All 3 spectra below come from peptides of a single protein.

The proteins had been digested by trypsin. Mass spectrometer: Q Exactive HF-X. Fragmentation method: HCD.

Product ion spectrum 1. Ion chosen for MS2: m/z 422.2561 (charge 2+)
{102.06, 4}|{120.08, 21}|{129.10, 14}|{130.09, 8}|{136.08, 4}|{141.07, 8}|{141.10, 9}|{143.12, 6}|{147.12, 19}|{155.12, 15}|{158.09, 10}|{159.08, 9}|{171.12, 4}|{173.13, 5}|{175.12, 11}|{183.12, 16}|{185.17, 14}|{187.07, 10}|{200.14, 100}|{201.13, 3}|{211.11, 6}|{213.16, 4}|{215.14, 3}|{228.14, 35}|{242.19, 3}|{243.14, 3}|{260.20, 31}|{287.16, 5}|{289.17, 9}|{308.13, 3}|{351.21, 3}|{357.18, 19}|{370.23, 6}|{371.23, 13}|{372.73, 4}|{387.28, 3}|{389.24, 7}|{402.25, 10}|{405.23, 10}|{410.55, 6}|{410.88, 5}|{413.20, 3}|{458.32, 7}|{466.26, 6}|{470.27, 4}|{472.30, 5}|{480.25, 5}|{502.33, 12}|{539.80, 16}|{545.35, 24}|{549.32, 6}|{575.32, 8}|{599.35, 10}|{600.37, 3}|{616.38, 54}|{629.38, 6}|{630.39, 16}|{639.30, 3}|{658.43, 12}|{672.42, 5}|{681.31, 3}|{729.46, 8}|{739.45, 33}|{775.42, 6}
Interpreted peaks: 102.06 is imm E, 129.10 is y1-H2O, 130.09 is y1-NH3, 147.12 is y1, 200.14 is a2, 211.11 is b2-NH3, 215.14 is int. LE-CO, 228.14 is b2, 242.19 is y2-H2O, 243.14 is int. LE, 260.20 is y2, 357.18 is int. NLE, 371.23 is y3-H2O, 389.24 is y3, 470.27 is int. INLE, 502.33 is y4, 599.35 is y5-NH3, 616.38 is y5, 729.46 is y6
Putative peptide: NINLEIK
Probability: 0.99
Likely also present: GELSAVLR (2+), giving 175.12 is y1, 187.07 is b2, 387.28 is y3, 458.32 is y4, 545.35 is y5, 658.43 is y6

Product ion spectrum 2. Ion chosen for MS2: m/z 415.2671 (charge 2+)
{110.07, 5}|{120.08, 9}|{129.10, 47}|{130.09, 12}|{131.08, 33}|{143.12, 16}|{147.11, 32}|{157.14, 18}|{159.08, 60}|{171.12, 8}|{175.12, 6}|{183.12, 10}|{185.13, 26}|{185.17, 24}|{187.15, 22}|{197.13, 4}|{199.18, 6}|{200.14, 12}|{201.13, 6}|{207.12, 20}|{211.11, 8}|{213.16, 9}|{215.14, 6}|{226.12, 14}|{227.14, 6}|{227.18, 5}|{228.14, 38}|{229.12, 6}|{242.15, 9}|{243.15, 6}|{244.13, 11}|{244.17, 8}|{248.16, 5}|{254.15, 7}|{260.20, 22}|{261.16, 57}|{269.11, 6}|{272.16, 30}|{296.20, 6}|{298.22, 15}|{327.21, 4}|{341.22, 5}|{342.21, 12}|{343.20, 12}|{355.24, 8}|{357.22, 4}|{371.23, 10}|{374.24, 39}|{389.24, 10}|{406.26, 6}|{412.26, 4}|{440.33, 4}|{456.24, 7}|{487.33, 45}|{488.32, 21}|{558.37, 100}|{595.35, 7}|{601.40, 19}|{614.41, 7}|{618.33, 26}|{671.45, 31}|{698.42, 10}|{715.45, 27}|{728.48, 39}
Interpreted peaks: 129.10 is y1-H2O, 130.09 is y1-NH3, 131.08 is a2, 143.12 is int. GL-CO, 147.11 is y1, 157.14 is int. LA-CO, 159.08 is b2, 171.12 is int. GL, 185.13 is int. LA, 199.18 is int. LL-CO, 200.14 is int. LN-CO, 227.18 is int. LL, 228.14 is int. LN, 242.15 is int. GLA, 243.15 is y2-H2O, 244.13 is y2-NH3, 244.17 is y4^2, 254.15 is b3-H2O, 261.16 is y2, 272.16 is b3, 298.22 is int. LAL, 341.22 is int. LLN, 343.20 is b4, 355.24 is int. GLAL, 357.22 is y3-NH3, 374.24 is y3, 406.26 is parent-H2O^2, 412.26 is int. ALLN, 487.33 is y4, 558.37 is y5, 671.45 is y6, 728.48 is y7
Putative peptide: TGLALLNK
Probability: 0.99

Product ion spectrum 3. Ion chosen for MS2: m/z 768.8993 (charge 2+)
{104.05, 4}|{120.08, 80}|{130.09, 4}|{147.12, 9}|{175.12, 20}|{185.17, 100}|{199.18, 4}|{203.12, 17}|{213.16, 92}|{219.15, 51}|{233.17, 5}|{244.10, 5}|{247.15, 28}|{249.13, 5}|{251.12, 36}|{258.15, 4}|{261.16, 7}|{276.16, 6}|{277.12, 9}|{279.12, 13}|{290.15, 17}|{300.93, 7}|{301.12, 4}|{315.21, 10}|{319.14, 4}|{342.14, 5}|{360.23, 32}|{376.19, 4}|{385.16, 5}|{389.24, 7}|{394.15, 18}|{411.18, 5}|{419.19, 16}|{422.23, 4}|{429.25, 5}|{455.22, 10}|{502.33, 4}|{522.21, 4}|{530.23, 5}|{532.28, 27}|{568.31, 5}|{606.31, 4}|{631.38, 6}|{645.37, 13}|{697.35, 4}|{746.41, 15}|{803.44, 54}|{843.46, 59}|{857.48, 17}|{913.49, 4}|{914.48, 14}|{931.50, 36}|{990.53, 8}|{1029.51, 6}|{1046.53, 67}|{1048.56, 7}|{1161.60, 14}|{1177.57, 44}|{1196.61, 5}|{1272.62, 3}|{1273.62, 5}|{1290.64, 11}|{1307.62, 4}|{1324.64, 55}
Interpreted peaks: 104.05 is imm M, 120.08 is imm F, 175.12 is y1, 185.17 is a2, 213.16 is b2, 233.17 is int. IF-CO, 244.10 is int. DQ, 251.12 is int. FM-CO, 261.16 is int. IF, 279.12 is int. FM, 290.15 is y2, 301.12 is int. DQG, 360.23 is b3, 394.15 is int. FMD, 419.19 is y3, 522.21 is int. FMDQ, 532.28 is y4, 606.31 is b5, 645.37 is y5, 746.41 is y6, 803.44 is y7, 913.49 is y8-H2O, 914.48 is y8-NH3, 931.50 is y8, 1029.51 is y9-NH3, 1046.53 is y9, 1177.57 is y10, 1307.62 is y11-NH3, 1324.64 is y11
Putative peptide: VIFMDQGTILEDR
Probability: 0.99

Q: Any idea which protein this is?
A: Amino acid ABC transporter ATP-binding protein (glnQ, A0A1D2KR30, Brochothrix thermosphacta).

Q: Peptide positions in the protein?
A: NINLEIK (19-25), TGLALLNK (116-123), VIFMDQGTILEDR (206-218).

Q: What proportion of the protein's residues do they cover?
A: 28 of 242 amino acid residues (12%).